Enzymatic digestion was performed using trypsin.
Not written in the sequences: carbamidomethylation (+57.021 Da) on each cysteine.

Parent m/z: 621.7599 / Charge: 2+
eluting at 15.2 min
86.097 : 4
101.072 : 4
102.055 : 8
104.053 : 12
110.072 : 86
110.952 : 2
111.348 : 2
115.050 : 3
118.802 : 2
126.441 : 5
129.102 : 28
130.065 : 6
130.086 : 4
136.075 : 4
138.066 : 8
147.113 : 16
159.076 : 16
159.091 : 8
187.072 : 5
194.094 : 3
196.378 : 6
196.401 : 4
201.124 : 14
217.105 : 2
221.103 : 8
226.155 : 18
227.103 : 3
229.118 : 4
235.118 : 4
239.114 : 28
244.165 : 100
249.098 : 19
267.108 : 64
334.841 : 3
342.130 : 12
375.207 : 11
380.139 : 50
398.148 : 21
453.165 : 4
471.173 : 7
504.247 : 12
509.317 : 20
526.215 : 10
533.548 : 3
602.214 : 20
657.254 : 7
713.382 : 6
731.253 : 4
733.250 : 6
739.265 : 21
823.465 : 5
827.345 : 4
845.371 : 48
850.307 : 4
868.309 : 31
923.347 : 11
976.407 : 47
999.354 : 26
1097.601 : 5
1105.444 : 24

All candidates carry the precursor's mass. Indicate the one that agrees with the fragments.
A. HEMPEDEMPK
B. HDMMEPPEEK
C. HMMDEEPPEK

Chosen: A (HEMPEDEMPK).

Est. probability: 99%
Annotation:
imm(E): 102.055
imm(M): 104.053
imm(H): 110.072
y1-H2O: 129.102
y1-NH3: 130.086
y1: 147.113
y2-H2O: 226.155
internal-PE: 227.103
a2: 239.114
y2: 244.165
b2-H2O: 249.098
b2: 267.108
internal-PED: 342.130
y3: 375.207
b3-H2O: 380.139
b3: 398.148
internal-PEDE: 471.173
y4: 504.247
internal-PEDEM: 602.214
b6: 739.265
y7: 845.371
b7-H2O: 850.307
b7: 868.309
y8: 976.407
b8: 999.354
y9: 1105.444